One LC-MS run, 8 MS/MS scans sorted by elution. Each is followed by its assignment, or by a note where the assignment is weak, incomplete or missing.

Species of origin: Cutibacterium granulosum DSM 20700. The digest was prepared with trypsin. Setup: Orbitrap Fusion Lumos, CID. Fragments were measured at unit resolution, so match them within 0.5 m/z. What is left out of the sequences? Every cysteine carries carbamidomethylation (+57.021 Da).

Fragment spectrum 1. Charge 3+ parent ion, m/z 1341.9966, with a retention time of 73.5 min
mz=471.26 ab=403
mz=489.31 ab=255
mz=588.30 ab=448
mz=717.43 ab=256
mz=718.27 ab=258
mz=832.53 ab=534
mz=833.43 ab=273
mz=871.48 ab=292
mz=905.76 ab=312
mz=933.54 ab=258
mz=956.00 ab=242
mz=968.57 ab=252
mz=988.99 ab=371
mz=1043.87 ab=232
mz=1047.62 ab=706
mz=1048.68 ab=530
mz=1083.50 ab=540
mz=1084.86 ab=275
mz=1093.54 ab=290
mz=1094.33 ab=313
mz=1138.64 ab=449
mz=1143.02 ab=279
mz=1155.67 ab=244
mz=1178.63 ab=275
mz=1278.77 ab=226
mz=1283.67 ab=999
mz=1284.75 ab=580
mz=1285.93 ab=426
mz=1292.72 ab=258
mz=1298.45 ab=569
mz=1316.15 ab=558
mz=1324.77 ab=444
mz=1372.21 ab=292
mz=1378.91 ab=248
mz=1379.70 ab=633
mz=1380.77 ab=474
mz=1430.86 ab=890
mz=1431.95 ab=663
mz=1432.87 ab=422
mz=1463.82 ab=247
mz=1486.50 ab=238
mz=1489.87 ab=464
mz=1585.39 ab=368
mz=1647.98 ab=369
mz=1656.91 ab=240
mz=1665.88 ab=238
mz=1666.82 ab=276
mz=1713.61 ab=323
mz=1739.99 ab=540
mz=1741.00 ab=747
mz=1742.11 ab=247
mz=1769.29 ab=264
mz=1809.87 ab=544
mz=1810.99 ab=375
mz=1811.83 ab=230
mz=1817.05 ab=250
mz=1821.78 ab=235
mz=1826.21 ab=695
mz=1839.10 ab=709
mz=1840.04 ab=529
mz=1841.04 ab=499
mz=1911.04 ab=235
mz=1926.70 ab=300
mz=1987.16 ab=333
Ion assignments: y4 = 489.31 | y5 +V = 588.30 | y6 +E = 717.43 | y7 +N(deam) = 832.53 | y8 +T = 933.54 | y9 +N = 1047.62 | y10 +M = 1178.63 | y11 +N = 1292.72 | y12 +S = 1379.70 | y15 +GTQ = 1665.88 | y17 +GS = 1809.87 | y17^2 = 905.76 | y18 +T = 1911.04 | y18^2 = 956.00 | y20^2 +FQ = 1093.54 | y29^2 = 1585.39 | y32^2 +AGK = 1713.61 | b10 = 968.57 | b11 +D = 1083.50 | b13 +AE = 1283.67 | b14 +F = 1430.86 | b17 +PLV = 1739.99 | b18 +V = 1839.10 | y21^2 or y32^3 = 1143.02 | y7 isotope = 833.43 | y9 isotope = 1048.68 | b13 isotope = 1284.75 | y12 isotope = 1380.77 | b14 isotope = 1431.95 | y15 isotope = 1666.82 | y17 isotope = 1810.99 | b18 isotope = 1840.04
Proposed peptide: AADEVIAGKLDAEFPLVVFQTGSGTQSNMNTN(deam)EVISNR
Assignment confidence: 90%
Residues the ladder does not order: A1-I6, A7-K9, A12-E13, P15-V17, F19-Q20, G22-S23, G24-Q26, I35-R38

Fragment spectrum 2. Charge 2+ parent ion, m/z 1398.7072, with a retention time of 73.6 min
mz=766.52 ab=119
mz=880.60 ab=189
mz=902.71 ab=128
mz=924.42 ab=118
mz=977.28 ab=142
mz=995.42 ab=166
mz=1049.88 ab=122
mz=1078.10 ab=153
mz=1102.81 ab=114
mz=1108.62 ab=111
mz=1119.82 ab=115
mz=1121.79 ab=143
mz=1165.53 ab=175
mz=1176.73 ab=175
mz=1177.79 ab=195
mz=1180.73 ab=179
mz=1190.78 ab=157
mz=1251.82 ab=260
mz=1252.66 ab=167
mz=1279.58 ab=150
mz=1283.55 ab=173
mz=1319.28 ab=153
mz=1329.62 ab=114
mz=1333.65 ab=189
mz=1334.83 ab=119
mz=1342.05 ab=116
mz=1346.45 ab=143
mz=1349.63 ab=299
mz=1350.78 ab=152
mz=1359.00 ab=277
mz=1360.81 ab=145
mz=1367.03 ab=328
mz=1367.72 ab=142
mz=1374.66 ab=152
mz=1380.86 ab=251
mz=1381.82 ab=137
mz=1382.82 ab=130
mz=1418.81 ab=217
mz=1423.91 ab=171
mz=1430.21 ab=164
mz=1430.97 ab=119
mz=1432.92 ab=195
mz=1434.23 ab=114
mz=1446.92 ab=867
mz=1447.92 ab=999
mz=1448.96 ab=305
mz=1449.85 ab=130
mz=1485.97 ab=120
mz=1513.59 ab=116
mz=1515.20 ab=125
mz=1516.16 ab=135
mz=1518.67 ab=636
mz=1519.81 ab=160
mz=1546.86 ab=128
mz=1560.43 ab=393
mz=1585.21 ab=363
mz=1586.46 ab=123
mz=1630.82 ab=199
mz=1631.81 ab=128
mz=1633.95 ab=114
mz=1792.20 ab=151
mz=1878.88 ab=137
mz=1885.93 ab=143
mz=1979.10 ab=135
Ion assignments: y7 = 766.52 | y11 = 1180.73 | y12 +A = 1251.82 | y14 +PV = 1447.92 | y15 +A = 1518.67 | y17 +CL = 1792.20 | b11 = 1165.53 | b13 +LA = 1349.63 | b14 +P = 1446.92 | y12 isotope = 1252.66 | y14 isotope = 1448.96 | y15 isotope = 1519.81
Proposed peptide: VISAASCTTNCLAPVASVLN(deam)NTFGISK
Assignment confidence: 60%
Lower-ranked matches: VISAASCTTNCLAPVASVLNN(deam)TFGISK - 10%; other - 30%

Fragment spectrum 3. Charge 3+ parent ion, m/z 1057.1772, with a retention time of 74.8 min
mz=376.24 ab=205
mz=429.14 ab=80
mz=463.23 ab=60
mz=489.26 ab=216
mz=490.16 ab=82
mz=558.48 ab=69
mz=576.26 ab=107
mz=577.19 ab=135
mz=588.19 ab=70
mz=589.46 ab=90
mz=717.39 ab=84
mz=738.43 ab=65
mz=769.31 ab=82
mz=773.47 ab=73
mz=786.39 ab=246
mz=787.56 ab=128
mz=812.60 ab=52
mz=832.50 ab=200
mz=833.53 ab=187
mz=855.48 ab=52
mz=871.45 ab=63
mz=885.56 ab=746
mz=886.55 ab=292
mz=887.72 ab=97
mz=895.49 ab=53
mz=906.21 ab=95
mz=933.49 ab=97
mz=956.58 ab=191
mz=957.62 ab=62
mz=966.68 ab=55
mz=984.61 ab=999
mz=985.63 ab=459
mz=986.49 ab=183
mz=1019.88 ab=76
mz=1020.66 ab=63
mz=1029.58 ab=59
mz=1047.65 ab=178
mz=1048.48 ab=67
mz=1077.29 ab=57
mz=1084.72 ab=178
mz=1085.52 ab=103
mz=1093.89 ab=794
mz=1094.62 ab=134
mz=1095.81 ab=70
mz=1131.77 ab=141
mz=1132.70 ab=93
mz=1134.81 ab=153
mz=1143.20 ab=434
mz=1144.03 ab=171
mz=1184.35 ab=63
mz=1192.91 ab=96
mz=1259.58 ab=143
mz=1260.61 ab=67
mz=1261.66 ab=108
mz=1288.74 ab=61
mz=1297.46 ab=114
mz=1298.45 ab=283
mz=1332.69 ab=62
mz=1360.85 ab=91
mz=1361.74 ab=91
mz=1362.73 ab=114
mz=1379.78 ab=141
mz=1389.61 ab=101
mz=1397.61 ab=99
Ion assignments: y3 +SNR = 376.24 | y4 +I = 489.26 | y6 +EV = 717.39 | y7 +N(deam) = 832.50 | y8 +T = 933.49 | y9 +N = 1047.65 | y12 +SNM = 1379.78 | y20^2 = 1093.89 | y21^2 +V = 1143.20 | y22^2 +V = 1192.91 | b4 = 429.14 | b5 +F = 576.26 | b7 +PL = 786.39 | b8 +V = 885.56 | b9 +V = 984.61 | b10 +F = 1131.77 | b11 +Q = 1259.58 | b12 +T = 1360.85 | b26^2 = 1397.61 | y9-H2O = 1029.58 | y12-H2O = 1361.74 | y20-H2O^2 = 1084.72 | y24-H2O^2 = 1288.74 | b5-H2O = 558.48 | b9-H2O = 966.68 | y4 isotope = 490.16 | b7 isotope = 787.56 | b8 isotope = 886.55 | b9 isotope = 985.63 | y9 isotope = 1048.48 | b10 isotope = 1132.70 | b11 isotope = 1260.61
Proposed peptide: LDAEFPLVVFQTGSGTQSNMNTN(deam)EVISNR
Assignment confidence: 95%
Residues the ladder does not order: L1-E4, P6-L7, G13-Q17, S18-M20, E24-V25, S27-R29

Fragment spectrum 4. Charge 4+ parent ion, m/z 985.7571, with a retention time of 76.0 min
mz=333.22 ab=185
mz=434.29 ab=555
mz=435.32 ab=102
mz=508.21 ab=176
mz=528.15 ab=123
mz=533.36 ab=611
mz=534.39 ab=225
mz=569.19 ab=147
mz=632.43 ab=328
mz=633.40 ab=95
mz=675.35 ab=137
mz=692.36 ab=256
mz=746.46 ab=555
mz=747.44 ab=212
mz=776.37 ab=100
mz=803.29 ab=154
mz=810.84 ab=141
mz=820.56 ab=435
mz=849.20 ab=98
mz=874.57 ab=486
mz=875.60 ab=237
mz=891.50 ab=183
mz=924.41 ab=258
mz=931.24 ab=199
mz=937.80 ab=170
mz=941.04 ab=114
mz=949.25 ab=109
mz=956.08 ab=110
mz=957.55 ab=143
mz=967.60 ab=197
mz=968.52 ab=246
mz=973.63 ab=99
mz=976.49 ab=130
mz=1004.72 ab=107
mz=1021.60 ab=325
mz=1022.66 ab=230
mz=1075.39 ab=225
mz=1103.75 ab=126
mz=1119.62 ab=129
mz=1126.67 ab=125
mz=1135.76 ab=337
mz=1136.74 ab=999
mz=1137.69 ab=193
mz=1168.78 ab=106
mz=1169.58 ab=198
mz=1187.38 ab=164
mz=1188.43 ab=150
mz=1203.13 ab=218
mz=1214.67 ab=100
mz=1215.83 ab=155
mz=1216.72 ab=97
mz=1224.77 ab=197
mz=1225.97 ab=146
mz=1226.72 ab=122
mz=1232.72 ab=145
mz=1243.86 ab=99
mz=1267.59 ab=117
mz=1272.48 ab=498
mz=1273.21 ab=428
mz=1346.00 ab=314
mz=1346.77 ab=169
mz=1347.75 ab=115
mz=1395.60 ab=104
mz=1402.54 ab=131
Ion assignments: y3 +SAR = 333.22 | y4 +T = 434.29 | y5 +V = 533.36 | y6 +V = 632.43 | y7 +N = 746.46 | y8 +Q = 874.57 | y9 +F = 1021.60 | y10 +N(deam) = 1136.74 | b7 = 776.37 | b8 +D = 891.50 | b21^2 = 1187.38 | b22^2 +G = 1215.83 | b23^2 +I = 1272.48 | b24^2 +F = 1346.00 | b25^2 +I = 1402.54 | y10-NH3 = 1119.62 | y11-NH3 = 1232.72 | y6 isotope = 633.40 | y7 isotope = 747.44 | y8 isotope = 875.60 | y9 isotope = 1022.66 | y10 isotope = 1137.69
Proposed peptide: TYLGVIEDESGLHYLRPETAQGIFIN(deam)FQNVVTSAR picked at isotope +1
Assignment confidence: 45%
Lower-ranked matches: TYLGVIEDESGLHYLRPETAQ(deam)GIFINFQNVVTSAR picked at isotope +1 - 35%; other - 20%

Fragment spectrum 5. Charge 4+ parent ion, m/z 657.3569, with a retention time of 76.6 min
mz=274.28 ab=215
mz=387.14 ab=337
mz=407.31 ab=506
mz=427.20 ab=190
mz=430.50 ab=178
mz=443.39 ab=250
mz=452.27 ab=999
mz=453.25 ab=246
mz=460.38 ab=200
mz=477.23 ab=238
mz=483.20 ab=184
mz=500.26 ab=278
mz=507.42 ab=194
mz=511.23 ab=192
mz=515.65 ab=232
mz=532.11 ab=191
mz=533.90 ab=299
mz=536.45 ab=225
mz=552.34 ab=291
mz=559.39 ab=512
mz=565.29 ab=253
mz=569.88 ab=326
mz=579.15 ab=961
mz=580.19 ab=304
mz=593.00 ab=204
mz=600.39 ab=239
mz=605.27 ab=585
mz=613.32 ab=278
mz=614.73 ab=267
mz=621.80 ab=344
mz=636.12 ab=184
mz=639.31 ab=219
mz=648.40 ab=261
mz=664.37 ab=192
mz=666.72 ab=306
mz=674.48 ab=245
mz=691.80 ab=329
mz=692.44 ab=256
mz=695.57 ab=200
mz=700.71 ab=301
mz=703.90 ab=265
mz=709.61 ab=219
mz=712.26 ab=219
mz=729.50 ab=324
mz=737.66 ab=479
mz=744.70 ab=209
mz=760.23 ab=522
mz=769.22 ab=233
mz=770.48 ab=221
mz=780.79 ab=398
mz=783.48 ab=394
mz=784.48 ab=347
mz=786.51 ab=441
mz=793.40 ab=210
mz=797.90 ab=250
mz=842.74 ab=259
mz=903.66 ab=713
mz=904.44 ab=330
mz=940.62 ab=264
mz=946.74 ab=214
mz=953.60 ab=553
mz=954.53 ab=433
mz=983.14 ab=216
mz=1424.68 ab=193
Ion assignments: y3 +TMR = 407.31 | y5 +QL = 648.40 | y8 +PGT = 903.66 | y8^2 = 452.27 | y13^2 = 709.61 | y15^2 +AA = 780.79 | b4 = 427.20 | b6 +GE = 613.32 | b8 +AV = 783.48 | b10 +GI = 953.60 | b13^2 +IAA = 605.27 | b16^2 +QSI = 769.22 | b17^2 +G = 797.90 | b16-H2O^2 = 760.23
Proposed peptide: LVDVGEAVGIIAAQSIGEPGTQLTMR picked at isotope +1
Assignment confidence: 90%
Residues the ladder does not order: L1-V4, G5-E6, A7-V8, G9-I10, Q14-I16, P19-T21, Q22-L23, T24-R26

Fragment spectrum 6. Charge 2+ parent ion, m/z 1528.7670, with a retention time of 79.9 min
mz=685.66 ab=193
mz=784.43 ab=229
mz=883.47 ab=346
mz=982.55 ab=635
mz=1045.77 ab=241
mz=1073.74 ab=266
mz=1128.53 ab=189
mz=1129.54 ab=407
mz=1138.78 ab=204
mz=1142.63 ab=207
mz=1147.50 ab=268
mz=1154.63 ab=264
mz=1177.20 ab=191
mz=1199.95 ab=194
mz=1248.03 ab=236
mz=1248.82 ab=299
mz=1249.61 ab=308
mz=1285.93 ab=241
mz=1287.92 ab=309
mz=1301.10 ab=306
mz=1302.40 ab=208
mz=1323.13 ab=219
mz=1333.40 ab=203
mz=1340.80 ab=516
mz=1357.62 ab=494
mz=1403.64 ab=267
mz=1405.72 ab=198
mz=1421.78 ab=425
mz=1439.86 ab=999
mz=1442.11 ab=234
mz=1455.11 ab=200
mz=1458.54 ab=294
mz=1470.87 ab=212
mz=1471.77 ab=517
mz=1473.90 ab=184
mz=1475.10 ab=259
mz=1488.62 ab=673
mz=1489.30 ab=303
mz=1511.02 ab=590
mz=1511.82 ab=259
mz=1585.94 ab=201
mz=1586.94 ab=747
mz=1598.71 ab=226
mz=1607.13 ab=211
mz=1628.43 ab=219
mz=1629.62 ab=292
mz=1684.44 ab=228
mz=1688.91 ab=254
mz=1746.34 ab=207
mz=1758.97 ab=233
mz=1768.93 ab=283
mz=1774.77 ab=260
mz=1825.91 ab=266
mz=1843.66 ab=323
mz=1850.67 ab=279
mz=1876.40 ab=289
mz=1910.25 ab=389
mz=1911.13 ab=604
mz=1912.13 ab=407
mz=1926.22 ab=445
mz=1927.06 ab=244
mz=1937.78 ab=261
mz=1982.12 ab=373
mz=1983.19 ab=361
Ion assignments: y12 = 1287.92 | y14 +SN = 1488.62 | y15 +P = 1585.94 | y18 +PN(deam)L = 1911.13 | y19 +A = 1982.12 | y27^2 = 1357.62 | b8 = 685.66 | b16 = 1471.77 | y14-H2O = 1470.87 | b13-H2O = 1128.53 | b15-H2O = 1340.80 | y19 isotope = 1983.19
Proposed peptide: GLATGLGDEGGFAPN(deam)LPSNAAALDLICEAIK
Assignment confidence: 35%
Lower-ranked matches: GLATGLGDEGGFAPNLPSN(deam)AAALDLICEAIK - 20%; other - 45%

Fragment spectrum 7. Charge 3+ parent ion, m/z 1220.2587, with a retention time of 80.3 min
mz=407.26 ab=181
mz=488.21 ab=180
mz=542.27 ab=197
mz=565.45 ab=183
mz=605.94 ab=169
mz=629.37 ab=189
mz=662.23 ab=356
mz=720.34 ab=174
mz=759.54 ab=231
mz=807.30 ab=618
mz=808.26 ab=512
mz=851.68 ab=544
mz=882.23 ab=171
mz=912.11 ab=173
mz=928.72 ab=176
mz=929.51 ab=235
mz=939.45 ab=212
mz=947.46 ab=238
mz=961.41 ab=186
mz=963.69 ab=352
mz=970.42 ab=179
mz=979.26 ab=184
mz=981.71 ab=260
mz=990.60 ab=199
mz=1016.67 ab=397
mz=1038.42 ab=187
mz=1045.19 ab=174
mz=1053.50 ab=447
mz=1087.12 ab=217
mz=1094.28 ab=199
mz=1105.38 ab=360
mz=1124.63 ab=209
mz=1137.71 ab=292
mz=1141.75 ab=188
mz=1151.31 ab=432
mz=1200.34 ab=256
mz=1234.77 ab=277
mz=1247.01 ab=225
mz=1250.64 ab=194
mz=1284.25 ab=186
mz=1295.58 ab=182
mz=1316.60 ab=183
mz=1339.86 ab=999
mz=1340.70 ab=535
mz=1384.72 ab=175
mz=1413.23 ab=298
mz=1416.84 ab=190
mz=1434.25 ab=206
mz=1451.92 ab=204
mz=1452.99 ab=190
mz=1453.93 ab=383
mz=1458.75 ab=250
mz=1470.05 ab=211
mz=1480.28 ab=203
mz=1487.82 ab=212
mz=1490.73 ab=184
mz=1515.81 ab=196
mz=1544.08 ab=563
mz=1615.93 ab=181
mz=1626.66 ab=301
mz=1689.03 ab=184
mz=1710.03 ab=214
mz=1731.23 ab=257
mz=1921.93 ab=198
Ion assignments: y3 +TMR = 407.26 | y7 = 807.30 | y9 +FV = 1053.50 | y10 +A = 1124.63 | y12 +SQ = 1339.86 | y14 +YI = 1615.93 | y19^2 = 1087.12 | y28^2 = 1544.08 | b13 = 1316.60 | b31^2 = 1626.66 | y4-H2O = 488.21 | a15 = 1458.75 | y12 isotope = 1340.70
Proposed peptide: VIASAMANAEQTEGLR(cit)GDDLYISQAFVDEGVTMR
Assignment confidence: 40%
Lower-ranked matches: other - 60%

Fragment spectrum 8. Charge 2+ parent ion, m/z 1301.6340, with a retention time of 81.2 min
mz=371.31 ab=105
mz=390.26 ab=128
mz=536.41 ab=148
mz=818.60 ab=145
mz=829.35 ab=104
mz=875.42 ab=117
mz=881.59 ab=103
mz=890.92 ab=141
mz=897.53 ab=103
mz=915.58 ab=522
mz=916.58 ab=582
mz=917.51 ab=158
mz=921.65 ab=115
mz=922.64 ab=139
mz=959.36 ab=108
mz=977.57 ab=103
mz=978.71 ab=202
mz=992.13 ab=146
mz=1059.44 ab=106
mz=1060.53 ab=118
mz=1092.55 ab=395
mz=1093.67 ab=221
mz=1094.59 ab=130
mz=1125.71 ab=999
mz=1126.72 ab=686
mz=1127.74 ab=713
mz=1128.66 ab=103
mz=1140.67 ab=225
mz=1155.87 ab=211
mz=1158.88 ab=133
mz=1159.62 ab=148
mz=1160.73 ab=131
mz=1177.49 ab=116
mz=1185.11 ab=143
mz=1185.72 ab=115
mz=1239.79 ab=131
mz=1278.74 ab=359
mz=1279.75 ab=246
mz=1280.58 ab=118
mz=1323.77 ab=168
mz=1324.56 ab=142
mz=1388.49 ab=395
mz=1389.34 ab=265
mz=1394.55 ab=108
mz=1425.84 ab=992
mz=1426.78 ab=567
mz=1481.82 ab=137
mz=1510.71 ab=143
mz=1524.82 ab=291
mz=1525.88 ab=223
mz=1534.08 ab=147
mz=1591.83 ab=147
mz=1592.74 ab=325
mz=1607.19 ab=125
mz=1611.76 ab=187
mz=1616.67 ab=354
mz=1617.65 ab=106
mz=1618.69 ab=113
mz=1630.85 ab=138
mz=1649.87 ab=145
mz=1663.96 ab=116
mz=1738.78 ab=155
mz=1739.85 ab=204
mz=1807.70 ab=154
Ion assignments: y4 = 536.41 | y9 = 977.57 | y10 +N(deam) = 1092.55 | y11 +W = 1278.74 | y12 +F = 1425.84 | y13 +V = 1524.82 | y14 +S = 1611.76 | b12 = 1177.49 | b14 +FW = 1510.71 | y3-H2O = 371.31 | b11-H2O = 1060.53 | b12-H2O = 1159.62 | y10 isotope = 1093.67 | b12-H2O isotope = 1160.73 | y11 isotope = 1279.75 | y12 isotope = 1426.78 | y13 isotope = 1525.88
Proposed peptide: AYAAAIEQ(deam)ATSVFWN(deam)GPMGVFEIK
Assignment confidence: 75%
Lower-ranked matches: other - 25%